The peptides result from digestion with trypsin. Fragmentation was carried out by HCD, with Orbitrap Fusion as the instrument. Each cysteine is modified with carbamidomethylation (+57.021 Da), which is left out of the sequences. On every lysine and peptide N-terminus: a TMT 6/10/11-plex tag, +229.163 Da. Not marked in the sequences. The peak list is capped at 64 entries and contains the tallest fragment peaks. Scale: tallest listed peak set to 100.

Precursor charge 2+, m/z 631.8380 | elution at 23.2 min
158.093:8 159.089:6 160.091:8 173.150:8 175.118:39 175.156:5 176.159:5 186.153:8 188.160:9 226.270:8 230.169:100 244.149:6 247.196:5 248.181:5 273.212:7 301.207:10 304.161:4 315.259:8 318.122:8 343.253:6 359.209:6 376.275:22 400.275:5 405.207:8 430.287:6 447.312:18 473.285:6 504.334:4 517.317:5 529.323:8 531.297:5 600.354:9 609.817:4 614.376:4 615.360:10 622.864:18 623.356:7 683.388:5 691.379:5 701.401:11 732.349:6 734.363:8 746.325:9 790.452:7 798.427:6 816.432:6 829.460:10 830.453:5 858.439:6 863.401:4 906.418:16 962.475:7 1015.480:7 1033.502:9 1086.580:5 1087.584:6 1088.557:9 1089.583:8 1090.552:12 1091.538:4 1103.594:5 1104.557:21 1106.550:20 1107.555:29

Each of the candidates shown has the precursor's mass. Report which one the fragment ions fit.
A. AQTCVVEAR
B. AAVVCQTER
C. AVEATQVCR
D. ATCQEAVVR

Answer: C
How many b and y ions does each candidate match? 4 for A, 6 for B, 11 for C and 5 for D.

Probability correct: 99%
Annotated peaks:
y(1)	175.12
y(6)	734.36
y(7)	863.40
y(8)	962.48
b(1)	301.21
b(2)	400.28
b(3)	529.32
b(4)	600.35
b(5)	701.40
b(6)	829.46
b(8)	1088.56
y(1)-NH3	158.09
y(2)-NH3	318.12
b(5)-H2O	683.39
a(1)	273.21
whole tag	230.17